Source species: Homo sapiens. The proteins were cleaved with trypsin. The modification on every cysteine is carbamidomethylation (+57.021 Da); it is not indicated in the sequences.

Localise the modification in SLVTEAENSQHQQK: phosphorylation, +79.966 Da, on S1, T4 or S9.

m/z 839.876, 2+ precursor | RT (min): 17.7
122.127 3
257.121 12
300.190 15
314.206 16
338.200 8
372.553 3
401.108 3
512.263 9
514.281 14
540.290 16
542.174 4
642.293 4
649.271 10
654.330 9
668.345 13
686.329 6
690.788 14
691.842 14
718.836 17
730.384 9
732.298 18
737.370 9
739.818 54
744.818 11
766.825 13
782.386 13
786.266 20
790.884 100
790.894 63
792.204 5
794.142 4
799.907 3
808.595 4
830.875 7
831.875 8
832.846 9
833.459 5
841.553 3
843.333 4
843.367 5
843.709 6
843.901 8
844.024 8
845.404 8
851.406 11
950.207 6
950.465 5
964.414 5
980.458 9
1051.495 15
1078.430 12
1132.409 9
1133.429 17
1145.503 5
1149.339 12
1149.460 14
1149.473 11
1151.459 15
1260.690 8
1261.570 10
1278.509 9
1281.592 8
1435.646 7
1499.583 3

Assigned site S9: SLVTEAENS[Phospho]QHQQK. With the modification on S9 there is a fit to y8 at 1078.430, y9 at 1149.473 and y10 at 1278.509; with it on T4 there is not. Placement on S9 fits b3 at 300.190, y12^2+ at 739.818 and y8 at 1078.430; placement on S1 does not.

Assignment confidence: 99%
Peak labels: 540.290 = y4, 668.345 = y5, 1078.430 = y8, 1149.473 = y9, 1278.509 = y10, 739.818 = y12^2+, 300.190 = b3, 766.825 = b13^2+, 737.370 = y6-98, 851.406 = y7-98, 980.458 = y8-98, 1051.495 = y9-98, 1281.592 = y11-98, 512.263 = b5-18, 790.884 = precursor-98^2+, 830.875 = precursor-18^2+, 314.206 = int(LVT)